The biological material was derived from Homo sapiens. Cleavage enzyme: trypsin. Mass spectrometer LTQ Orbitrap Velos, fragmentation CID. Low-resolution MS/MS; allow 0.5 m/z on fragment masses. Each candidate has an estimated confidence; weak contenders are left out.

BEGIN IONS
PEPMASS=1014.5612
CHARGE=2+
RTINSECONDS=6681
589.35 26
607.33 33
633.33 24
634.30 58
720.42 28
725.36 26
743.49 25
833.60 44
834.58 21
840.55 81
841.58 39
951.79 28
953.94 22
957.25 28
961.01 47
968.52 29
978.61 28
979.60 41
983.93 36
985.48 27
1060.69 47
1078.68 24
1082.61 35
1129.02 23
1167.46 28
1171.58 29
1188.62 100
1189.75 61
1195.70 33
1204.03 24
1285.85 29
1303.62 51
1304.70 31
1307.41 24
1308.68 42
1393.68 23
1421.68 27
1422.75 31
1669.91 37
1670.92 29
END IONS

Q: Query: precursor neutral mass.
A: That works out to 2027.108 Da: (m/z − 1.00728) × 2.

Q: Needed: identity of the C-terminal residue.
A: It is arginine (R).

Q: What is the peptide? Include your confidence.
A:
  NILAFR(+10)DQNILLGTTYR(+10) 99%

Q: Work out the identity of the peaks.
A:
m/z 607.33: y5+
m/z 720.42: y6+
m/z 833.60: y7+
m/z 1060.69: y9+
m/z 1188.62: y10+
m/z 1303.62: y11+
m/z 725.36: b6+
m/z 840.55: b7+
m/z 968.52: b8+
m/z 1082.61: b9+
m/z 1195.70: b10+
m/z 1308.68: b11+
m/z 1421.68: b12+
m/z 589.35: y5-H2O+
m/z 1171.58: y10-NH3+
m/z 1285.85: y11-H2O+
m/z 834.58: y7+ 13C
m/z 841.58: b7+ 13C
m/z 1189.75: y10+ 13C
m/z 1304.70: y11+ 13C

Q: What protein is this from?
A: DNA-dependent protein kinase catalytic subunit (PRKDC, P78527), residues 3319 to 3335.

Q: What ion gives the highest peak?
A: The peak at m/z 1188.62 is assigned to y10+, which represents the last 10 residues (QNILLGTTYR), charge 1+.

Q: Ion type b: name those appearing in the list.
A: b6, b7, b8, b9, b10, b11 and b12.

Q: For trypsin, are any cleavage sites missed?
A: No site was missed.